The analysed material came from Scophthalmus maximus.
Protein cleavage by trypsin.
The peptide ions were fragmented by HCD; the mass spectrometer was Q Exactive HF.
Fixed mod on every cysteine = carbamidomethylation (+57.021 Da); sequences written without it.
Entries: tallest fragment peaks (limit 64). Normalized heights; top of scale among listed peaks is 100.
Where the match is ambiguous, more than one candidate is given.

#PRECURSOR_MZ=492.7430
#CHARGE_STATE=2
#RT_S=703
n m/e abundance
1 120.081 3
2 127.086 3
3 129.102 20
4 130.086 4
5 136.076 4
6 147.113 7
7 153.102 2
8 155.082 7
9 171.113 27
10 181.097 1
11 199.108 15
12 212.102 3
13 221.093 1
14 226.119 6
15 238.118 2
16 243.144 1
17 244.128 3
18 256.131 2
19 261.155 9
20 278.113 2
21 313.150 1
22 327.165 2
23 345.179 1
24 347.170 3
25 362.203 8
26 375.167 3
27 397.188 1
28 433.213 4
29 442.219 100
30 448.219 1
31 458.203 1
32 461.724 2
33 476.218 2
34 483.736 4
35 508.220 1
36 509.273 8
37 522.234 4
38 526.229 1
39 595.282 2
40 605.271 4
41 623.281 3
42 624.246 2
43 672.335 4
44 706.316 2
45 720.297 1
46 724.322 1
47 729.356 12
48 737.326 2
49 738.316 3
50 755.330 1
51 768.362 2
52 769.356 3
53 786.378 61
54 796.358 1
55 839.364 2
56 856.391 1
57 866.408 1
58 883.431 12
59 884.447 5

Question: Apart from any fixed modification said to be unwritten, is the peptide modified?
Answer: No, nothing to report.

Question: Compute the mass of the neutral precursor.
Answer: Multiplying (m/z − 1.00728) by 2 gives a neutral mass of 983.471 Da.

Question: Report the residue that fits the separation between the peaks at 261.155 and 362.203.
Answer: Observed difference: 101.048. Matching residue: threonine (T). Residue mass: 101.048.

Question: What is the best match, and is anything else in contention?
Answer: TPGGYFTNK
Est. probability: 0.99

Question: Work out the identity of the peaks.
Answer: 120.081 immonium F, 127.086 PG-CO internal, 129.102 y1-H2O, 130.086 y1-NH3, 136.076 immonium Y, 147.113 y1, 155.082 PG internal, 171.113 a2, 181.097 b2-H2O, 199.108 b2, 212.102 PGG internal, 221.093 GY internal, 238.118 b3-H2O, 243.144 y2-H2O, 244.128 y2-NH3, 256.131 b3, 261.155 y2, 278.113 GGY internal, 313.150 b4, 345.179 y3-NH3, 362.203 y3, 375.167 PGGY internal, 433.213 y8-H2O++, 442.219 y8++, 448.219 a5, 458.203 b5-H2O, 476.218 b5, 483.736 prec-H2O++, 509.273 y4, 522.234 PGGYF internal, 526.229 YFTN internal, 605.271 b6-H2O, 623.281 b6, 672.335 y5, 706.316 b7-H2O, 724.322 b7, 729.356 y6, 768.362 y7-H2O, 769.356 y7-NH3, 786.378 y7, 866.408 y8-NH3, 883.431 y8

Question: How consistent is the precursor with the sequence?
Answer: The deviation from the calculated m/z of 492.7429 is +0.2 ppm.

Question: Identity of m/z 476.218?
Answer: m/z 476.218 is due to b5, that is, the first 5 residues (TPGGY), charge 1+.